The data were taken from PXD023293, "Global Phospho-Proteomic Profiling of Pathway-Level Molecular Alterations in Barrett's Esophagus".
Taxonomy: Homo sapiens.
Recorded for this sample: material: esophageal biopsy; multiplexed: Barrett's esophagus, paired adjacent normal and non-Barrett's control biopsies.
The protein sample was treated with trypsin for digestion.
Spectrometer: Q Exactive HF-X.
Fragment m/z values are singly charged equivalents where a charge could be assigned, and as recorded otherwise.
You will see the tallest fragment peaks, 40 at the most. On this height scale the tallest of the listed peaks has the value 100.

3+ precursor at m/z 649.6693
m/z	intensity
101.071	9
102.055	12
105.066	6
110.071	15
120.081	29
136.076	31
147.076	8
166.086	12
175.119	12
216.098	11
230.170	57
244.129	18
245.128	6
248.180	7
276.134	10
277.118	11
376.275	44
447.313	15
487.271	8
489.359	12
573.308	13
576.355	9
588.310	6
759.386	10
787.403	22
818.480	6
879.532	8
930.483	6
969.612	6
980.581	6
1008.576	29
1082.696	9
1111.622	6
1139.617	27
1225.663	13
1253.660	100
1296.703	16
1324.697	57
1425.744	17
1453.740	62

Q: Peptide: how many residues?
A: The peptide has 12 residues.

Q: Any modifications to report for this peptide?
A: Yes: a TMT 6/10/11-plex tag on the N-terminus and a TMT 6/10/11-plex tag on K1.

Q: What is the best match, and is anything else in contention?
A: [TMT6plex]-K[TMT6plex]YEEMNAEISQF (99%)

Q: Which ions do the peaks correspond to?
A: 101.071 [imm Q] | 102.055 [imm E] | 120.081 [imm F] | 136.076 [imm Y] | 166.086 [y1] | 216.098 [internal SQ] | 230.170 [cleaved tag] | 276.134 [y2-H2O] | 277.118 [y2-NH3] | 879.532 [b3] | 980.581 [a4] | 1008.576 [b4] | 1111.622 [a5] | 1139.617 [b5] | 1225.663 [a6] | 1253.660 [b6] | 1296.703 [a7] | 1324.697 [b7] | 1425.744 [a8] | 1453.740 [b8]

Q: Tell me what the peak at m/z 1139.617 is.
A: What appears at m/z 1139.617 is b5, namely the first 5 residues (KYEEM), charge 1+.